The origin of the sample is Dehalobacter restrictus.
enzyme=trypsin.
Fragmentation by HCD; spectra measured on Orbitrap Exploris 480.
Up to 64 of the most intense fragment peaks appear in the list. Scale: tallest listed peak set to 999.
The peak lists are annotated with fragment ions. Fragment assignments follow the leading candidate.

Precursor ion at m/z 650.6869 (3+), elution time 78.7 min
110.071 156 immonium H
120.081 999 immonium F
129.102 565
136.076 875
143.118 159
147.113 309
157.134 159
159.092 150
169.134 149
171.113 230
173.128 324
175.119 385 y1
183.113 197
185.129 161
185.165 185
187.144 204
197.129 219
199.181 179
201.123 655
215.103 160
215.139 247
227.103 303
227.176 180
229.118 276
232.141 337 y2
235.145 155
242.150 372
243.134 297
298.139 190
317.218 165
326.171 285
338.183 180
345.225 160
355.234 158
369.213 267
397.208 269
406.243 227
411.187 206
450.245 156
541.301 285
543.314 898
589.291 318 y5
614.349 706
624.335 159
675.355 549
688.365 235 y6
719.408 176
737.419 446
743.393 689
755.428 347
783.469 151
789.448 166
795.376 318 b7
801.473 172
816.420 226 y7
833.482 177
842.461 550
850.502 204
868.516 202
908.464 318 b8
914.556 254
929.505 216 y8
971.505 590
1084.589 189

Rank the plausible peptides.
AHPEVFNILLQVLEDGR [very strong, 99%]
Probably mixed in: QLADIITLLEVEAPEVAK, charge 3, m/z 651.37; its peaks: y1 147.113, b2 242.150, y3 317.218, b5 541.301, y5 543.314, y6 614.349, y7 743.393, b7 755.428, y8 842.461, b8 868.516, y9 971.505, y10 1084.589